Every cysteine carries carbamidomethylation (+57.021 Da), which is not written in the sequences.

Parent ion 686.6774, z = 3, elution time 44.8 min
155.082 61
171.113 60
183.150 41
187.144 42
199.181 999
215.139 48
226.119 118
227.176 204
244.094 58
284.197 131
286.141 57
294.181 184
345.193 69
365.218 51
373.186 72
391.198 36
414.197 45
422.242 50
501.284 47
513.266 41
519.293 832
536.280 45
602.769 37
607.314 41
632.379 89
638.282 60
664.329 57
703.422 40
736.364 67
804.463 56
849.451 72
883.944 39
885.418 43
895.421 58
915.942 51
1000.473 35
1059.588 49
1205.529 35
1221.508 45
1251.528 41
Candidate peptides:
- IIGLDQVAGM[+15.9949]SETALPGAFK and an aluminium ion in place of three protons (+23.958 Da), position not fixed by the fragments [90%]
Protein: Myosin-9 (MYH9, P35579)
Residues: 618-637
Protein's organism: Homo sapiens
Fragment annotation: 294.181 y2; 365.218 y3; 422.242 y4; 519.293 y5; 632.379 y6; 703.422 y7; 804.463 y8; 227.176 b2; 284.197 b3; 664.329 b6; 199.181 a2; 155.082 int(PG); 171.113 int(IG); 226.119 int(PGA); 373.186 int(PGAF)

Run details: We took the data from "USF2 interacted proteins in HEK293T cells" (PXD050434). Sample source (organism): Homo sapiens. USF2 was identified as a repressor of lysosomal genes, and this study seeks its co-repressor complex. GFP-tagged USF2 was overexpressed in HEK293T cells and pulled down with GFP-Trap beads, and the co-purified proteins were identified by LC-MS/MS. Experimental condition: strain: HEK293T; material: cells; genotype: overexpression of GFP-USF2; treatment: GFP-Trap pull-down (bait GFP-USF2); extract: GFP-Trap eluate. The proteins were cleaved with trypsin. Fragmentation by HCD; spectra measured on Orbitrap Exploris 240.